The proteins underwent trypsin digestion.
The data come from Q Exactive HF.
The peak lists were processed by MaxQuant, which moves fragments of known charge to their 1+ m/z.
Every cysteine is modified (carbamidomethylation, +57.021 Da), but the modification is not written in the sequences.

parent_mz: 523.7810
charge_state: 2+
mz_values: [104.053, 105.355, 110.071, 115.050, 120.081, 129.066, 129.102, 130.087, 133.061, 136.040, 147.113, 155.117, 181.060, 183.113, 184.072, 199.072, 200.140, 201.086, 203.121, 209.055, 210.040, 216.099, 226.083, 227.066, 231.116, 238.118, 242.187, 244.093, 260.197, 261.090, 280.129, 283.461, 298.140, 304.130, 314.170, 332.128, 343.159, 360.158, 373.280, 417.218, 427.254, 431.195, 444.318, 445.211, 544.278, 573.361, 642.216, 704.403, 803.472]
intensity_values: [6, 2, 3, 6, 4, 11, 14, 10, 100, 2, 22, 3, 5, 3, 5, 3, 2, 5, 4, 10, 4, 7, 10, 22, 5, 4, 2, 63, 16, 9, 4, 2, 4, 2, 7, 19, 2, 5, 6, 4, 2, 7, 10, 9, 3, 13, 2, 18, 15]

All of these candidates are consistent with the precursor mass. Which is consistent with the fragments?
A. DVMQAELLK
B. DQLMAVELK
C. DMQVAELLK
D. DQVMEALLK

Option D: DQVMEALLK.

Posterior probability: 99%
Peak assignments: 244.093 = b2, 147.113 = y1, 227.066 = b2-NH3, 332.128 = int(MEA), 704.403 = y6, 260.197 = y2, 803.472 = y7, 129.102 = y1-H2O, 573.361 = y5, 130.087 = y1-NH3, 444.318 = y4, 226.083 = b2-H2O, 445.211 = int(MEAL), 261.090 = int(ME), 216.099 = a2, 314.170 = int(EAL), 431.195 = int(VMEA), 104.053 = M immonium, 373.280 = y3, 231.116 = int(VM), 201.086 = int(EA), 360.158 = int(VME), 203.121 = int(VM-CO), 427.254 = int(EALL), 242.187 = y2-H2O, 343.159 = b3